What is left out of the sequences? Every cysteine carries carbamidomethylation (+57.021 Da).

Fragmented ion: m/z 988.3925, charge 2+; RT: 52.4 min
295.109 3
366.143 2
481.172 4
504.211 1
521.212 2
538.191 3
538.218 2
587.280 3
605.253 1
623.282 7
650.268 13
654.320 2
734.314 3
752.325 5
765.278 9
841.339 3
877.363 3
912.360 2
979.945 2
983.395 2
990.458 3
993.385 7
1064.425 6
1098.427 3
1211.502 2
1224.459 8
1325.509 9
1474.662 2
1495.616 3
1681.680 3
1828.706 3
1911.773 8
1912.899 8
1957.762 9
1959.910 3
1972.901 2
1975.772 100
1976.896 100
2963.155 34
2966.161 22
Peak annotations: 521.21 is y4 | 765.28 is y6 +DE | 993.39 is y8 +DI | 1064.43 is y9 +A | 1224.46 is y10 +C | 1325.51 is y11 +T | 1495.62 is y13 +GL | 1681.68 is y15 +AD | 841.34 is y15^2 | 1828.71 is y16 +M[Oxidation] | 295.11 is b2 +FM[Oxidation] | 366.14 is b3 +A | 481.17 is b4 +D | 538.19 is b5 +G | 752.33 is b7 +LT | 912.36 is b8 +C | 983.40 is b9 +A | 1098.43 is b10 +D | 1211.50 is b11 +I | 587.28 is b6-CH4SO | 734.31 is b7-H2O | 1975.77 is precursor
Matches:
#1 FM[Oxidation]ADGLTCADIDECEGR, probability 99%
Share of listed intensity explained: 45% | Neutral mass: 1974.770 Da

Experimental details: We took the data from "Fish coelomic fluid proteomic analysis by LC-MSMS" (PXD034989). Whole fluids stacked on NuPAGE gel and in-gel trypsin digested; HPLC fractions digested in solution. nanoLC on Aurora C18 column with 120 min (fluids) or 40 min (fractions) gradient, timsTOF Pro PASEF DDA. enzyme=trypsin. Acquisition was done on timsTOF Pro.